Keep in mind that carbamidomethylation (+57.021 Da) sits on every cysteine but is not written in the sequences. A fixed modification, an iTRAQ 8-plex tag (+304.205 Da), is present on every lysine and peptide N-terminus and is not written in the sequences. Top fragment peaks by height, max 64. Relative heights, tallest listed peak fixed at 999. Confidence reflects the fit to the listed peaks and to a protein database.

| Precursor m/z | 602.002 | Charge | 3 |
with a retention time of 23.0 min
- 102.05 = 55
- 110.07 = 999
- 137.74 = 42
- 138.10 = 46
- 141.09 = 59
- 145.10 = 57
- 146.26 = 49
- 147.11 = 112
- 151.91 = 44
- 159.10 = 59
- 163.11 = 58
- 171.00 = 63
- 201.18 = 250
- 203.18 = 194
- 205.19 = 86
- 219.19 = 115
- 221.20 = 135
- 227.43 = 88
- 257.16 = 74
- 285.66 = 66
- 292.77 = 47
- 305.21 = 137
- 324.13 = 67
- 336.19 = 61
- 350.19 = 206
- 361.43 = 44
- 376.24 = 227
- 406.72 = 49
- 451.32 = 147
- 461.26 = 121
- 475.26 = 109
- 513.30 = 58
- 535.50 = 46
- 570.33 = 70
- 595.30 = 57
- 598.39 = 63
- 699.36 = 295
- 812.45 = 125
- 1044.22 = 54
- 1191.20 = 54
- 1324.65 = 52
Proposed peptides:
1. AHGELHEQFK (confident, 99%)
Modifications: only the fixed ones
Calculated monoisotopic mass: 1802.9889 Da
Explained intensity: 56%
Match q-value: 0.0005
Ion assignments: Imm-E at 102.05, Imm-H at 110.07, b2(2+) at 257.16, b3(2+) at 285.66, internal HGE at 324.13, b4(2+) at 350.19, b1 at 376.24, b5(2+) at 406.72, y1 at 451.32, b6(2+) at 475.26, b2 at 513.30, b3 at 570.33, b8-NH3(2+) at 595.30, y2 at 598.39, b4 at 699.36, b5 at 812.45

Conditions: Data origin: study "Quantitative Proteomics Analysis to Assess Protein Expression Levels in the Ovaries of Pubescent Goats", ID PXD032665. Organism(s): Capra hircus. Sample conditions: strain: Anhui white goat; material: ovary; itraq mix: prepubertal and pubertal ovaries. The digesting enzyme was trypsin. Mass spectrometer used: Q Exactive HF.